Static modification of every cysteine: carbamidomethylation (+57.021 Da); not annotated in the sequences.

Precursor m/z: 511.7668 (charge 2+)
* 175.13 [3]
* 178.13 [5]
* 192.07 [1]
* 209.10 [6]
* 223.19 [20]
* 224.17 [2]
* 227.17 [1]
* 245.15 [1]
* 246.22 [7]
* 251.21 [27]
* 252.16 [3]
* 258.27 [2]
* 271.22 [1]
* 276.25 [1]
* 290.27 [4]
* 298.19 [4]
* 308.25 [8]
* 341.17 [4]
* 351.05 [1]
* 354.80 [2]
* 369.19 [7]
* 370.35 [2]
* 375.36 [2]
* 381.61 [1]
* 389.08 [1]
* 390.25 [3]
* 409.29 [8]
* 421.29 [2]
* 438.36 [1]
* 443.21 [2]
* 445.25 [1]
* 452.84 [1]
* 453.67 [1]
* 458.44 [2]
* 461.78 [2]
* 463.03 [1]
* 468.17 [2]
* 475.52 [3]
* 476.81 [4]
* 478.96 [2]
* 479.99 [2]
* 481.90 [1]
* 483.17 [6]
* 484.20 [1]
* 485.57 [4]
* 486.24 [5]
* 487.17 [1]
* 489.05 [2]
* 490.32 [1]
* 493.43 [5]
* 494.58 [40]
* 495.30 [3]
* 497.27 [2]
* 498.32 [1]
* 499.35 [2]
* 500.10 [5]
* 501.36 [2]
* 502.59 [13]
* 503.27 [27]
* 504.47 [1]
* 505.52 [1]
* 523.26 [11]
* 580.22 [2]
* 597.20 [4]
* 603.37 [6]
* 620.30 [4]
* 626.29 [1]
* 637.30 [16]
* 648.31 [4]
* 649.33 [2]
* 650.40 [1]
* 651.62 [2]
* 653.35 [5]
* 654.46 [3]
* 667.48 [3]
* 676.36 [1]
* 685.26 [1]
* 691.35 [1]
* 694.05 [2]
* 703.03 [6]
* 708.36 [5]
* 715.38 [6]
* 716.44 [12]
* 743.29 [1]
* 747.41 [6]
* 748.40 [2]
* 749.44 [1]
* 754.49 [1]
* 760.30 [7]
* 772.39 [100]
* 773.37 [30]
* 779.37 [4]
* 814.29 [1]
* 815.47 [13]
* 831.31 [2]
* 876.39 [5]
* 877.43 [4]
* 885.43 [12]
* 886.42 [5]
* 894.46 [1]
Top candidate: HIGPNEVEK (confidence 0.99)
Modified residues: none
Chemical formula: C44H71N13O15
Calculated monoisotopic mass: 1021.5193 Da
Intensity explained: 46%
Backbone bonds with an ion: 6 of 8
Measured neutral mass: 1021.519 Da
Residues whose order the peaks leave open: P4-E6
Fragment assignments: 223.19 is a2; 251.21 is b2; 290.27 is b3-H2O; 308.25 is b3; 375.36 is y3; 443.21 is y8²⁺; 486.24 is y4-H2O; 487.17 is y4-H2O+i; 502.59 is precursor-H2O²⁺; 620.30 is a6; 648.31 is b6; 649.33 is b6+i; 715.38 is y6; 747.41 is b7; 748.40 is b7+i; 772.39 is y7; 773.37 is y7+i; 876.39 is b8; 877.43 is b8+i; 885.43 is y8; 886.42 is y8+i

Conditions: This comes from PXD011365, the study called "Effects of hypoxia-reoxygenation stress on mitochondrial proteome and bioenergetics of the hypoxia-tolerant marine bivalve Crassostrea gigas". The origin of the sample is Magallana gigas. Recorded for this sample: material: gill mitochondria; extract: phosphoprotein-enriched mitochondrial proteins. Proteins were cut into peptides with trypsin. Low-resolution MS/MS; allow 0.5 m/z on fragment masses.